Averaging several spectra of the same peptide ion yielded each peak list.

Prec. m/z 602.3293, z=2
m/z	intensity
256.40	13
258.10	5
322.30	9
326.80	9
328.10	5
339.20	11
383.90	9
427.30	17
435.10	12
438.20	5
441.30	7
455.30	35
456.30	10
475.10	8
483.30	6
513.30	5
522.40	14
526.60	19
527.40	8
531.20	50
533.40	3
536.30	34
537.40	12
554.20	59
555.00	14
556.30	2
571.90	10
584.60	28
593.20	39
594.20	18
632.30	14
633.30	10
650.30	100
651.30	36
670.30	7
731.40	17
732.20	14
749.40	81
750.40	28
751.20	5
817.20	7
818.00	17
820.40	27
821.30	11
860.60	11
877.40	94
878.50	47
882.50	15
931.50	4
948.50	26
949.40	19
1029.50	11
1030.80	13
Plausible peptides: {"AALAGAVNTLM[Oxidation]R": "99%"}
Mods: oxidation on M11; Explained intensity: 76%; Taxon: Escherichia coli; Order taken from the database: none
Fragment ions:
- y2, 322.30
- a6, 427.30
- y3, 435.10
- b6-NH3, 438.20
- b6, 455.30
- b6 M+1, 456.30
- y10-H2O++, 522.40
- y10++, 531.20
- y4, 536.30
- y4 M+1, 537.40
- b7, 554.20
- parent-H2O++, 593.20
- y5-H2O, 632.30
- y5, 650.30
- y5 M+1, 651.30
- y6-H2O, 731.40
- y6, 749.40
- y6 M+1, 750.40
- y7, 820.40
- y7 M+1, 821.30
- y8, 877.40
- y8 M+1, 878.50
- b10, 882.50
- y9-NH3, 931.50
- y9, 948.50
- y9 M+1, 949.40
- b11, 1029.50

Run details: Source species: Escherichia coli. Fragmentation method: CID. The fragment scans are low resolution (about ±0.5 m/z).